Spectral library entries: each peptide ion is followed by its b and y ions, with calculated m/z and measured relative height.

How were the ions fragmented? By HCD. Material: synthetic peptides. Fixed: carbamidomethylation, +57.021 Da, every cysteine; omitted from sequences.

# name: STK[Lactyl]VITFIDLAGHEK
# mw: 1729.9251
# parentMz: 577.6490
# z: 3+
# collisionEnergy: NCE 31
#mz	Height	label
147.113	1.00	y_1
189.087	0.47	b_2
207.111	0.05	y_3++
235.622	0.02	y_4++
276.155	0.22	y_2
385.196	0.26	y_7++
389.203	0.68	b_3
413.214	0.47	y_3
425.239	0.01	b_7++
470.236	0.53	y_4
488.271	0.21	b_4
515.272	0.31	y_9++
541.273	0.47	y_5
601.356	0.07	b_5
622.338	0.09	y_11++
654.357	0.48	y_6
702.403	0.10	b_6
769.384	0.99	y_7
771.930	0.06	y_13++
849.472	0.17	b_7
882.468	0.60	y_8
1029.536	0.20	y_9
1130.584	0.49	y_10
1243.668	0.06	y_11
1342.737	0.07	y_12

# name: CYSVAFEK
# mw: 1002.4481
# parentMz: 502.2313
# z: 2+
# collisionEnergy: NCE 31
#mz	Height	label
147.113	0.57	y_1
276.155	0.26	y_2
324.101	0.16	b_2
411.133	0.16	b_3
422.216	0.03	y_7++
423.224	0.29	y_3
494.261	0.63	y_4
510.202	0.02	b_4
581.239	0.02	b_5
593.329	0.17	y_5
680.361	1.00	y_6
728.307	0.01	b_6
843.425	0.15	y_7
857.350	0.01	b_7

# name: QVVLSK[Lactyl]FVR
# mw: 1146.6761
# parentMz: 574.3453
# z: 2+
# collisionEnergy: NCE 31
#mz	Height	label
175.119	0.29	y_1
228.134	0.32	b_2
274.187	0.08	y_2
327.203	0.11	b_3
354.706	0.05	y_5++
364.221	0.01	b_6++
411.248	0.09	y_6++
421.256	0.20	y_3
440.287	0.01	b_4
487.289	0.01	b_8++
621.372	0.23	y_4
708.404	0.96	y_5
821.488	0.88	y_6
920.556	1.00	y_7
1019.625	0.03	y_8

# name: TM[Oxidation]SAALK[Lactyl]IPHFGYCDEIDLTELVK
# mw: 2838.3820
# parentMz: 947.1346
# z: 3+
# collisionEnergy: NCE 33
#mz	Height	label
147.113	0.93	y_1
246.181	0.42	y_2
249.090	1.00	b_2
336.122	0.31	b_3
478.197	0.21	b_5
702.440	0.34	y_6
753.376	0.25	b_13++
817.467	0.21	y_7
1126.024	0.28	b_19++

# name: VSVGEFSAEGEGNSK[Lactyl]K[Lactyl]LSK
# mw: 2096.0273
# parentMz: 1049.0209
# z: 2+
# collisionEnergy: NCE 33
#mz	Height	label
147.113	0.25	y_1
187.108	0.31	b_2
234.145	0.46	y_2
347.229	0.30	y_3
547.345	0.52	y_4
747.461	0.22	y_5
834.493	0.18	y_6
1005.557	0.67	y_8
1134.600	0.18	y_9
1191.622	1.00	y_10
1320.664	0.46	y_11
1391.701	0.41	y_12
1478.733	0.50	y_13
1625.802	0.24	y_14